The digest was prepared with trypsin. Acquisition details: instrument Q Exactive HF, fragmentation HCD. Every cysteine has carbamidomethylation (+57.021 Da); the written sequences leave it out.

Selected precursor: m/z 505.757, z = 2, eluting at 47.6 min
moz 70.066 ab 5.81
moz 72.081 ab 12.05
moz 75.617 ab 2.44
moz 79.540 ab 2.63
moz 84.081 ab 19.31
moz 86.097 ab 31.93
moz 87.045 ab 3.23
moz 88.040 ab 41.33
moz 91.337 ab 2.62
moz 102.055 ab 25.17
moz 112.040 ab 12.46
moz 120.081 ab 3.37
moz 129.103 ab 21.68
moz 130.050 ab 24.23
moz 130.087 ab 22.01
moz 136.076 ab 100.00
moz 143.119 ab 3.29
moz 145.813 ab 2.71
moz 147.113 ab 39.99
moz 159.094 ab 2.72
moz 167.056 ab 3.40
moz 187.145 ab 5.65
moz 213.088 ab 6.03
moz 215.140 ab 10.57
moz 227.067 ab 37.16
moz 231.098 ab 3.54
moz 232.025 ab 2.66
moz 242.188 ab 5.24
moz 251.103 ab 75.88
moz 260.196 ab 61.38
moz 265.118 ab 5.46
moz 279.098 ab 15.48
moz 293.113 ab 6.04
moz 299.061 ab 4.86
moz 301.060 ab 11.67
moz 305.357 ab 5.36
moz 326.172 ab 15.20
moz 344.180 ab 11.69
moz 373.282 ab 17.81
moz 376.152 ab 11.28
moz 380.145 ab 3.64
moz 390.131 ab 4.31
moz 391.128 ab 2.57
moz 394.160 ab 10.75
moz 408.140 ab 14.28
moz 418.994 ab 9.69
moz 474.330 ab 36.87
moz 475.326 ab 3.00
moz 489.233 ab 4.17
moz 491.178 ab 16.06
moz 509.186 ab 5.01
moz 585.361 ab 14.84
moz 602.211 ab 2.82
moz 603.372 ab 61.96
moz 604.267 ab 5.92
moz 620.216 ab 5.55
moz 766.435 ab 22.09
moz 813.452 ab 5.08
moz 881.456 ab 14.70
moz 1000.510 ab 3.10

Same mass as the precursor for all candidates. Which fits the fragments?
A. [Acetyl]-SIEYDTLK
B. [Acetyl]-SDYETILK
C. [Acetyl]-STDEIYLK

B; [Acetyl]-SDYETILK. b and y ion matches: 4 for A, 9 for B and 5 for C.

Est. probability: 0.99
Matched peaks: 84.081 imm(K-NH3), 86.097 imm(L/I), 88.040 imm(D), 102.055 a1, 129.103 y1-H2O, 130.050 b1, 130.087 y1-NH3, 136.076 imm(Y), 147.113 y1, 187.145 int TI-CO, 213.088 int ET-H2O, 215.140 int TI, 227.067 b2-H2O, 231.098 int ET, 242.188 y2-H2O, 251.103 int DY-CO, 260.196 y2, 265.118 int YE-CO, 279.098 int DY, 293.113 int YE, 326.172 int ETI-H2O, 344.180 int ETI, 373.282 y3, 376.152 int YET-H2O, 380.145 a3, 390.131 b3-H2O, 394.160 int YET, 408.140 b3, 474.330 y4, 509.186 int DYET, 585.361 y5-H2O, 603.372 y5, 620.216 b5-H2O, 766.435 y6, 881.456 y7